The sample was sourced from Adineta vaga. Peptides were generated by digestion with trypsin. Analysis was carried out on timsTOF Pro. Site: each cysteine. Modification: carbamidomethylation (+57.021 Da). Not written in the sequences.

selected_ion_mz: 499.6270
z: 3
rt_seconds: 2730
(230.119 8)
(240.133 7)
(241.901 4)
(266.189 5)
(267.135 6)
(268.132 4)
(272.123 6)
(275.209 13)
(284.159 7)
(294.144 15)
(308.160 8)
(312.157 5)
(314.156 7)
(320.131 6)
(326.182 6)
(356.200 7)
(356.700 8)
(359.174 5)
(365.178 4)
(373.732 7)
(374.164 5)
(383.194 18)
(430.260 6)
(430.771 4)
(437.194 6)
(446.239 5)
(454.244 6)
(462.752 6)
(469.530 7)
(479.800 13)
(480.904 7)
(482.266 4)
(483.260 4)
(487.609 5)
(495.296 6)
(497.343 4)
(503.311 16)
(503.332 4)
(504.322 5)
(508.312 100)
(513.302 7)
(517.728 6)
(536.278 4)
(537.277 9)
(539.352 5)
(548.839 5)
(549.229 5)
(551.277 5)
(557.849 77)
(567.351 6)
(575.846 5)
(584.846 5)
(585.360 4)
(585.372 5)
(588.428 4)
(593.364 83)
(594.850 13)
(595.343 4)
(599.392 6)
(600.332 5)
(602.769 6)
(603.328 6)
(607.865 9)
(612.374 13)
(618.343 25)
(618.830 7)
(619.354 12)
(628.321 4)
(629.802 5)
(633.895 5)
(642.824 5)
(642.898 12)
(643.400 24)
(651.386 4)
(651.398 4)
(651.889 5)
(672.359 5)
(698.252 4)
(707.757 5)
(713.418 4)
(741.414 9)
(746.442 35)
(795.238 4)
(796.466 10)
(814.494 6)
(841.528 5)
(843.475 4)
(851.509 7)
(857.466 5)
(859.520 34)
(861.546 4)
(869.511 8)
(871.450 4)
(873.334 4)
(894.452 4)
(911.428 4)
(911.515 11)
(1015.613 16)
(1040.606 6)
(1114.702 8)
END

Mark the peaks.
* 275.209 = y2+
* 503.311 = y4+
* 618.343 = y5+
* 746.442 = y6+
* 859.520 = y7+
* 430.260 = y7++
* 479.800 = y8++
* 1015.613 = y9+
* 508.312 = y9++
* 1114.702 = y10+
* 557.849 = y10++
* 593.364 = y11++
* 642.898 = y12++
* 312.157 = b3+
* 383.194 = b4+
* 482.266 = b5+
* 600.332 = y5-H2O+
* 841.528 = y7-H2O+
* 548.839 = y10-H2O++
* 584.846 = y11-NH3++
* 633.895 = y12-H2O++
* 294.144 = b3-H2O+
* 365.178 = b4-H2O+
* 603.328 = b12-NH3++
* 284.159 = a3+

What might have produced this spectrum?
(pyro)-QTVAVGVIKDVEKK
Probability: 99%

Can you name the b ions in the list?
b3, b4 and b5.

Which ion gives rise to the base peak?
The identity of the m/z 508.312 peak is y9++: the last 9 residues (GVIKDVEKK), charge 2+.